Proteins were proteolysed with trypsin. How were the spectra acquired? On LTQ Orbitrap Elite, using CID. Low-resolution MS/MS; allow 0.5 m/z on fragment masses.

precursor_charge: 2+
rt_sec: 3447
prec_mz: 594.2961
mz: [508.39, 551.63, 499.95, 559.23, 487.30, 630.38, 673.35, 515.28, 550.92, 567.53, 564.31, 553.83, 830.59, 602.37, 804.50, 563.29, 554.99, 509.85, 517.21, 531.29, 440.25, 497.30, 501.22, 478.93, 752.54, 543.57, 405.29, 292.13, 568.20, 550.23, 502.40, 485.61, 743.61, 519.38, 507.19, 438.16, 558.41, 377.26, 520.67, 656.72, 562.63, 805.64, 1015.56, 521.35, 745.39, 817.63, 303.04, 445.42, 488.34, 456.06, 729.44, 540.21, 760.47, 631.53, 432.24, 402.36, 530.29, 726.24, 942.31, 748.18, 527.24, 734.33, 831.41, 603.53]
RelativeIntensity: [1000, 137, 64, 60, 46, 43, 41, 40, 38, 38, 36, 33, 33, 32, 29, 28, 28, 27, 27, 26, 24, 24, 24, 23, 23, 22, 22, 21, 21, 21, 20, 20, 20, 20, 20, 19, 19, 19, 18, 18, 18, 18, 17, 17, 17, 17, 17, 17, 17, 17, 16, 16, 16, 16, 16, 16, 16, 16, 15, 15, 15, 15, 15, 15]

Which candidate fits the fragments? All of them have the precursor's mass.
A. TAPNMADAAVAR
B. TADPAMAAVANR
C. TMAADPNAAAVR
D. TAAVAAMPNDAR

Final answer: A, TAPNMADAAVAR. Matched b and y ion counts: 10 for A, 7 for B, 2 for C and 5 for D.

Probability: 99%
Annotation: 497.30 is b5-18 | 508.39 is y10(2+) | 515.28 is b5 | 568.20 is b6-18 | 602.37 is y6 | 603.53 is y6 isotope | 804.50 is y8 | 805.64 is y8 isotope